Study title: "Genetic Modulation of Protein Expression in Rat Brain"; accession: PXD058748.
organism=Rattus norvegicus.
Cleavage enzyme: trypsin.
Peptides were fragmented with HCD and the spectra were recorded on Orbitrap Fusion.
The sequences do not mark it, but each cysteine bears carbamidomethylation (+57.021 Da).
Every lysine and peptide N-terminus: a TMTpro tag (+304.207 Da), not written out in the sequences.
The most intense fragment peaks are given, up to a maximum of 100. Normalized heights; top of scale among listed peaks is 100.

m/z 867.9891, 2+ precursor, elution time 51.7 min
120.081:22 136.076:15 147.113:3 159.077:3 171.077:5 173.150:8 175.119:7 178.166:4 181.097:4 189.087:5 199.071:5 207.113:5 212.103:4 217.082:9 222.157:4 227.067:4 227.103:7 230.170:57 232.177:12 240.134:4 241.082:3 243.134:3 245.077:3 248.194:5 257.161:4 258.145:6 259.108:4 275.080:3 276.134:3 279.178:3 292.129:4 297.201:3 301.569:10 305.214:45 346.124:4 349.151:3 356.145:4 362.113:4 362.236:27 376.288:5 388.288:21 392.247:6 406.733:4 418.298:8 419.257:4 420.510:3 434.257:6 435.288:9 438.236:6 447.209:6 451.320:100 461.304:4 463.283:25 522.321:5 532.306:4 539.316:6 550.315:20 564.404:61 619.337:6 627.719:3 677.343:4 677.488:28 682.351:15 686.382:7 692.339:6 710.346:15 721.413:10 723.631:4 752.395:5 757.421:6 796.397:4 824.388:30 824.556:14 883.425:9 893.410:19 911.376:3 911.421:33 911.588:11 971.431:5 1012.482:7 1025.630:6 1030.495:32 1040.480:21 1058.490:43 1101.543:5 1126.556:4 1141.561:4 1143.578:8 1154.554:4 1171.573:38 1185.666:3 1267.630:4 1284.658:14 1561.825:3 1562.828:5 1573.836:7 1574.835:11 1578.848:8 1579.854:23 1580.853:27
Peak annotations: y1 +K (451.320) | y2 +L (564.404) | y3 +L (677.488) | y4 +F (824.556) | y5 +S (911.588) | y6 +N (1025.630) | y7 +C (1185.666) | b1 +G (362.236) | b2 +T (463.283) | b3 +S (550.315) | b4 +C (710.346) | b5 +N (824.388) | b6 +S (911.421) | b7 +F (1058.490) | b8 +L (1171.573) | b9 +L (1284.658) | b3-H2O (532.306) | b4-H2O (692.339) | b6-H2O (893.410) | b7-H2O (1040.480) | b8-NH3 (1154.554) | b9-NH3 (1267.630) | a2 (435.288) | a3 (522.321) | a4 (682.351) | a5 (796.397) | a6 (883.425) | a7 (1030.495) | a8 (1143.578) | internal-TS-H2O (171.077) | internal-TS (189.087) | internal-CN (275.080) | internal-NSF (349.151) | internal-SCN (362.113) | Imm-F (120.081) | cleaved tag (305.214)
Putative peptide: GTSCNSFLLK, probability 0.99
Formula: C64[13C]14H129N15[15N]4O22S
Mass error: +0.3 ppm
Explained intensity: 61%
Cleavages seen: 9 of 9
Protein's organism: Rattus norvegicus
Neutral mass: 1733.964 Da
Order not fixed by the main ion series: none